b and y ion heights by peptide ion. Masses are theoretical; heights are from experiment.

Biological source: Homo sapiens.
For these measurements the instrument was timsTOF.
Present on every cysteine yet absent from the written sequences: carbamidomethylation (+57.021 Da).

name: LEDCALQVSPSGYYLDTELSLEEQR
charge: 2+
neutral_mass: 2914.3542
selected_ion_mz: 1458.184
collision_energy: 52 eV
masses: [432.220, 561.263, 589.229, 674.347, 702.313, 929.440, 1016.472, 1219.580, 1696.789]
heights: [9478, 6772, 9062, 10000, 7085, 6250, 4375, 5000, 5415]
assignment: ["y3", "y4", "b5", "y5", "b6", "b8", "b9", "y10", "b15"]

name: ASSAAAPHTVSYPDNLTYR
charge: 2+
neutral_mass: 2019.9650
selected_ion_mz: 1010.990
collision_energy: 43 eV
masses: [666.357, 693.331, 794.379, 878.437, 893.448, 1143.543, 1562.760]
heights: [6597, 9072, 3608, 6392, 10000, 5054, 6494]
assignment: ["y5", "b8", "b9", "y7", "b10", "b12", "y13"]

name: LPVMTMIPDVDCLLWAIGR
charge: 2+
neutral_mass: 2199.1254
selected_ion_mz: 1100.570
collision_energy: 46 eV
masses: [310.213, 345.224, 416.262, 441.253, 542.301, 602.341, 673.341, 715.425, 786.425, 828.509, 883.478, 988.540, 998.505, 1097.573, 1103.567, 1212.600, 1414.715, 1527.799]
heights: [6851, 2937, 2340, 5957, 2383, 4978, 5532, 3362, 10000, 1958, 2808, 1787, 1873, 1575, 2170, 1489, 7915, 3999]
assignment: ["b3", "y3", "y4", "b4", "b5", "y5", "b6", "y6", "b7", "y7", "b8", "y8", "b9", "b10", "y9", "b11", "y12", "y13"]

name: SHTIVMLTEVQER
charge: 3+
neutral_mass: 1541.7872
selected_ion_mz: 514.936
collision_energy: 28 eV
masses: [304.162, 326.146, 381.193, 432.220, 439.230, 442.239, 531.289, 538.298, 556.294, 620.324, 660.331, 669.339, 684.845, 761.379, 782.423, 874.463, 1012.513]
heights: [3411, 3037, 4954, 3318, 5093, 10000, 3599, 2477, 3318, 5234, 2056, 6260, 6357, 2150, 1636, 3784, 2336]
assignment: ["y2", "b3", "y6²⁺", "y3", "b4", "b8²⁺", "y4", "b5", "b10²⁺", "b11²⁺", "y5", "b6", "b12²⁺", "y6", "b7", "y7", "b9"]

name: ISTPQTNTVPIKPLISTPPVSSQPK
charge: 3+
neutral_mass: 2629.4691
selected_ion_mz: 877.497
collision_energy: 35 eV
masses: [420.235, 527.282, 628.330, 675.885, 689.390, 739.932, 742.373, 742.409, 745.932, 802.475, 839.462, 845.001, 845.991, 894.535, 940.510, 942.489, 945.041, 945.059, 1002.080, 1027.542, 1052.604, 1116.634, 1140.626, 1152.626, 1165.160, 1215.684, 1280.721, 1350.763]
heights: [9873, 4778, 5098, 4585, 5225, 3184, 4395, 5859, 9746, 4141, 5986, 5923, 4905, 10000, 3376, 2803, 3821, 5859, 5034, 5859, 3376, 5161, 6113, 3821, 5479, 2993, 2229, 2676]
assignment: ["y8²⁺", "b5", "b6", "y13²⁺", "b13²⁺", "y14²⁺", "b7", "y7", "b14²⁺", "b15²⁺", "y8", "y16²⁺", "b16²⁺", "y17²⁺", "y9", "b9", "b18²⁺", "y18²⁺", "y19²⁺", "y10", "y20²⁺", "y21²⁺", "y11", "b11", "y22²⁺", "y23²⁺", "b12", "y13"]

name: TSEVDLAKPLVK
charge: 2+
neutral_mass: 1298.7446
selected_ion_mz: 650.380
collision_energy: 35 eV
masses: [246.181, 318.130, 359.265, 417.198, 456.318, 532.225, 584.413, 645.309, 655.450, 716.346, 768.534, 844.441, 883.561, 941.494, 982.630, 1054.578, 1111.672, 1153.646, 1198.704]
heights: [3860, 4619, 1131, 4668, 8594, 1438, 6299, 1567, 8818, 1002, 7012, 1340, 10000, 792, 4409, 937, 2068, 1519, 711]
assignment: ["y2", "b3", "y3", "b4", "y4", "b5", "y5", "b6", "y6", "b7", "y7", "b8", "y8", "b9", "y9", "b10", "y10", "b11", "y11"]

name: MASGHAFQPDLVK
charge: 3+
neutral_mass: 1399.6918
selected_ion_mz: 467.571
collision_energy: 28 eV
masses: [242.602, 246.181, 359.265, 474.292, 527.788, 555.234, 571.345, 578.266, 599.814, 635.333, 699.404, 702.303, 846.472, 917.509, 1042.441, 1155.525]
heights: [6279, 5366, 8413, 4023, 3293, 6890, 6890, 5669, 7559, 10000, 5791, 5488, 2927, 2378, 2866, 2378]
assignment: ["b5²⁺", "y2", "y3", "y4", "y9²⁺", "b6", "y5", "b11²⁺", "y11²⁺", "y12²⁺", "y6", "b7", "y7", "y8", "b10", "b11"]

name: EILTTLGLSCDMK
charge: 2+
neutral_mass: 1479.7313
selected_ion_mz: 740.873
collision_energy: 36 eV
masses: [356.218, 553.211, 558.313, 640.243, 671.397, 728.419, 753.327, 810.348, 923.432, 1024.480, 1088.566, 1125.528, 1238.612]
heights: [5381, 3484, 10000, 6440, 8940, 5986, 3560, 6362, 5684, 3635, 8335, 3560, 2803]
assignment: ["b3", "y4", "b5", "y5", "b6", "b7", "y6", "y7", "y8", "y9", "b10", "y10", "y11"]

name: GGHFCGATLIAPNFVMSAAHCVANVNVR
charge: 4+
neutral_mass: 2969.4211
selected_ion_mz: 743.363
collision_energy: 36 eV
masses: [252.109, 394.661, 399.178, 451.203, 487.299, 507.745, 534.772, 543.263, 559.208, 570.291, 591.790, 601.342, 605.809, 616.230, 649.325, 672.379, 687.267, 714.845, 722.346, 764.380, 771.447, 788.314, 837.914, 894.935, 901.398, 931.478, 943.462, 978.980, 1014.483, 1035.522, 1068.537, 1085.520, 1139.574, 1142.588, 1210.611, 1242.572, 1297.643, 1398.662, 1428.683]
heights: [1989, 3684, 2603, 1169, 1754, 3157, 1696, 3625, 2192, 7603, 2720, 2573, 3684, 2515, 4883, 3948, 3042, 6606, 3013, 9619, 848, 4299, 2427, 4678, 10000, 1462, 7632, 2866, 1140, 673, 2076, 2368, 2749, 877, 1550, 2251, 1959, 2076, 1375]
assignment: ["b3", "b8²⁺", "b4", "b9²⁺", "y4", "b10²⁺", "y9²⁺", "b11²⁺", "b5", "y10²⁺", "b12²⁺", "y5", "y11²⁺", "b6", "y12²⁺", "y6", "b7", "y13²⁺", "b14²⁺", "y14²⁺", "y7", "b8", "y15²⁺", "y16²⁺", "b9", "y8", "y17²⁺", "y18²⁺", "b10", "y19²⁺", "y9", "b11", "y10", "y21²⁺", "y11", "b24²⁺", "y12", "b27²⁺", "y13"]

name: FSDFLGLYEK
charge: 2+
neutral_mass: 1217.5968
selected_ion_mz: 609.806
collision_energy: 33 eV
masses: [235.108, 276.155, 350.135, 439.219, 552.303, 609.324, 610.287, 667.309, 722.408, 780.393, 869.477, 984.504, 1071.536, 1072.499]
heights: [4917, 7651, 9219, 6982, 1732, 9331, 5142, 2123, 5249, 2346, 10000, 4636, 5923, 3855]
assignment: ["b2", "y2", "b3", "y3", "y4", "y5", "b5", "b6", "y6", "b7", "y7", "y8", "y9", "b9"]

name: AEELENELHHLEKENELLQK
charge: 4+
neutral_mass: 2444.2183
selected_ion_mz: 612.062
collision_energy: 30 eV
masses: [330.130, 388.255, 744.425, 759.407, 880.471, 1002.013]
heights: [5776, 4915, 5259, 5947, 6123, 10000]
assignment: ["b3", "y3", "y6", "y12²⁺", "y14²⁺", "y16²⁺"]

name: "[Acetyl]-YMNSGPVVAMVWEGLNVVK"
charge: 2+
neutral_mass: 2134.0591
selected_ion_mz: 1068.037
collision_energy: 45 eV
masses: [345.250, 451.165, 459.293, 538.197, 595.218, 629.398, 758.441, 791.339, 890.408, 944.520, 961.445, 1043.588, 1092.485, 1174.629, 1191.554, 1245.666, 1344.734, 1377.633, 1540.856, 1597.877]
heights: [4907, 4038, 8076, 6582, 4534, 5156, 3105, 7144, 3105, 10000, 4409, 4163, 2050, 1677, 4409, 3291, 6333, 2361, 2546, 7266]
assignment: ["y3", "b3", "y4", "b4", "b5", "y6", "y7", "b7", "b8", "y8", "b9", "y9", "b10", "y10", "b11", "y11", "y12", "b12", "y14", "y15"]